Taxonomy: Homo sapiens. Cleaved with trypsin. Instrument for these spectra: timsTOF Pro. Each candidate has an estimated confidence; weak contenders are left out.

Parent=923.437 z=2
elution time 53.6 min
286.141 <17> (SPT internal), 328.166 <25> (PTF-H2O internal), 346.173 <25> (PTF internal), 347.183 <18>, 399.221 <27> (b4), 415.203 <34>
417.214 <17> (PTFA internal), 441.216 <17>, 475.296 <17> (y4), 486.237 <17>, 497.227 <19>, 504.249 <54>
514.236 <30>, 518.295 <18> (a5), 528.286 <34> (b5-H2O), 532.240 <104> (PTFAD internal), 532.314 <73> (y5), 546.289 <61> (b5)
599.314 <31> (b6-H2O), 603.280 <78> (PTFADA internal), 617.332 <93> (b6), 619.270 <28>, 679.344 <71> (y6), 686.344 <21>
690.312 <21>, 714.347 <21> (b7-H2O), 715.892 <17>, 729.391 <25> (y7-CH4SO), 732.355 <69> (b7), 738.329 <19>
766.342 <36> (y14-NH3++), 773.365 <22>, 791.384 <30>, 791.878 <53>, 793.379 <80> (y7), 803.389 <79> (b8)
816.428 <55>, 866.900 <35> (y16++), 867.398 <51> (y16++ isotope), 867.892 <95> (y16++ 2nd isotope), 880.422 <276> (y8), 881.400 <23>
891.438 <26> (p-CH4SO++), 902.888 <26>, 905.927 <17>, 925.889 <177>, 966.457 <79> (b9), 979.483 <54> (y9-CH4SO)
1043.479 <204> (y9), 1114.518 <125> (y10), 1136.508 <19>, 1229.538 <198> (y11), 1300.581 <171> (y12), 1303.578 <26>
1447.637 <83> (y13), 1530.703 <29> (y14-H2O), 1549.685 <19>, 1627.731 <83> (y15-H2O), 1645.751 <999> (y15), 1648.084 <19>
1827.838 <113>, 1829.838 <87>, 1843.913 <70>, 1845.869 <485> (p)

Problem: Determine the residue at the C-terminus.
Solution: Lysine, i.e. K.

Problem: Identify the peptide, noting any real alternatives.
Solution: ISPTFADAYSNM(+15.99)GNTLK
Probability: 0.99

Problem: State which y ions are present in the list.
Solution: y4, y5, y6, y7, y8, y9, y10, y11, y12, y13, y15 and y16.

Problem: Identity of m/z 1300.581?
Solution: The peak at m/z 1300.581 comes from y12, that is, the last 12 residues (ADAYSNMGNTLK), charge 1+.

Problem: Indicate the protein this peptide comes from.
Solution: UDP-N-acetylglucosamine--peptide N-acetylglucosaminyltransferase 110 kDa subunit (OGT, O15294), residues 390 to 406.

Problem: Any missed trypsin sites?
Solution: Zero missed sites.